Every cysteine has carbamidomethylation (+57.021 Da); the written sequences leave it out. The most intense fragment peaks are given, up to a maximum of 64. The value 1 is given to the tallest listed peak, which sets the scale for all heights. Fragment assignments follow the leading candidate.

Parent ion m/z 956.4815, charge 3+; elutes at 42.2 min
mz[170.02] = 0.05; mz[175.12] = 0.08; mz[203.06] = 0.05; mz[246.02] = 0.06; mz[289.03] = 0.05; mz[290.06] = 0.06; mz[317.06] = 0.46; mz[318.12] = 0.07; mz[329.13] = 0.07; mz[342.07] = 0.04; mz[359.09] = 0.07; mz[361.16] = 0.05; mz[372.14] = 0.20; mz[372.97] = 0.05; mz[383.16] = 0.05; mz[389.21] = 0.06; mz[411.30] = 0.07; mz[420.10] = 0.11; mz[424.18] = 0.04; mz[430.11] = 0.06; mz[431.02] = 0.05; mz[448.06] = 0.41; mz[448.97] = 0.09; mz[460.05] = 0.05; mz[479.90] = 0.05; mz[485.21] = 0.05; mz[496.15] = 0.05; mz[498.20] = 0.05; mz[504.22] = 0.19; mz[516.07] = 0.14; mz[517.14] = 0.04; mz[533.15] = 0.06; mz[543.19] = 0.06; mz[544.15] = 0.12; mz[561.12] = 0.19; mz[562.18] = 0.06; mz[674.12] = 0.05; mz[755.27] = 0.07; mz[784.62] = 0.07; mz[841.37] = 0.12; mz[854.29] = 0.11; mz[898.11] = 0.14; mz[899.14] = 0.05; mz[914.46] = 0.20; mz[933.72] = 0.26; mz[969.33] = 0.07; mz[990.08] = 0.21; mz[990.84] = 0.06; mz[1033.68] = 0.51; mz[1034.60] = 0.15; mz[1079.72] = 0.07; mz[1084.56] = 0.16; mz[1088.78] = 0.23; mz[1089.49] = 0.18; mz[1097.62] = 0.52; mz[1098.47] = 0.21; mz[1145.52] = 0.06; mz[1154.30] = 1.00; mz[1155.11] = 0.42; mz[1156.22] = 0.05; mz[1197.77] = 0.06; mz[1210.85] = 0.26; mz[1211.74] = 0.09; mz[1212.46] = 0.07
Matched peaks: {"175.12": "y1", "203.06": "b2", "317.06": "b3", "420.10": "a4", "430.11": "b4-H2O", "448.06": "b4", "448.97": "b4 13C", "533.15": "a5", "543.19": "b5-H2O", "544.15": "b5-NH3", "561.12": "b5", "562.18": "b5 13C", "674.12": "b6", "755.27": "y6", "841.37": "y14^2", "854.29": "y7", "898.11": "y15^2", "933.72": "y16^2", "969.33": "y8", "990.08": "y17^2", "1033.68": "y18^2", "1097.62": "y19^2", "1154.30": "y20^2", "1210.85": "y21^2", "1212.46": "y10"}
Candidate peptides:
- SDNMIIQSIALLDQLDKDVNTFSMR | secure, 99%
Elemental formula: C122H203N33O42S2 | Share of listed intensity explained: 58% | Cleavages seen: 15 of 24 | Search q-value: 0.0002 | Protein: Nucleolar protein 56 (Nop56, Q8IGT5) | Location: 165-189

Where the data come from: The study covers Drosophila melanogaster and Homo sapiens. Digestion: trypsin. Which instrument? Orbitrap Fusion. Fragment tolerance: 0.5 m/z.